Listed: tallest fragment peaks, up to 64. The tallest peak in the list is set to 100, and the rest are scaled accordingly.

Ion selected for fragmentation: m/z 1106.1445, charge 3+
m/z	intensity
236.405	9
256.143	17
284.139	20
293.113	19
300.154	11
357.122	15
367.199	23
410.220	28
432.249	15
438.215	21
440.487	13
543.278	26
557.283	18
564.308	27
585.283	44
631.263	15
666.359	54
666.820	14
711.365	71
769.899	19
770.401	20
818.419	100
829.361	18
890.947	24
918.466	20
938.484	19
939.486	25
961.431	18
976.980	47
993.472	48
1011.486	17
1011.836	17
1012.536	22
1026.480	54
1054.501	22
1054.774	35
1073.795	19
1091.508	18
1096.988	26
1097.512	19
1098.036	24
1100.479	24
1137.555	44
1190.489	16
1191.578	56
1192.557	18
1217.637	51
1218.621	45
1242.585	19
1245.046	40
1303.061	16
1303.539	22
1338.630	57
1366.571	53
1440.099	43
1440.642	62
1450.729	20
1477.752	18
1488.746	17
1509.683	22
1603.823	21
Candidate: PGPWFEDC[Carbamidomethyl]EMDGDKNSIFHDIDGSVTGYK - highly likely
Modified residues: carbamidomethylation on C8
Calculated mass: 3315.4125 Da
Mass error: -0.2 ppm
Source protein: Cell surface hyaluronidase CEMIP2 (CEMIP2, Q9UHN6)
Protein positions: 933-961
Precursor neutral mass: 3315.412 Da
Residues the ladder does not order: G2-W4, E6-D7, C8-D11, G12-D13, K14-I17, I21-D22, G23-T26, G27-K29
Peak assignments:
y3: 367.199
a4: 410.220
b4: 438.215
b5: 585.283
y7: 711.365
b7: 829.361
y16^2: 890.947
y9: 939.486
y18^2: 976.980
y10: 1054.501
y28^3: 1073.795
y20-NH3^2: 1091.508
parent-NH3^3: 1100.479
y11: 1191.578
b22^2: 1303.539
y12: 1338.630
y24^2: 1366.571
y25^2: 1440.099

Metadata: The biological material was derived from Homo sapiens. Sample conditions: run type: fraction series; strain: Hep3B; material: cells; health: hepatocellular carcinoma; method: Q Exactive, data-dependent LC-MS/MS; fraction: fraction 6. Frag. method: HCD.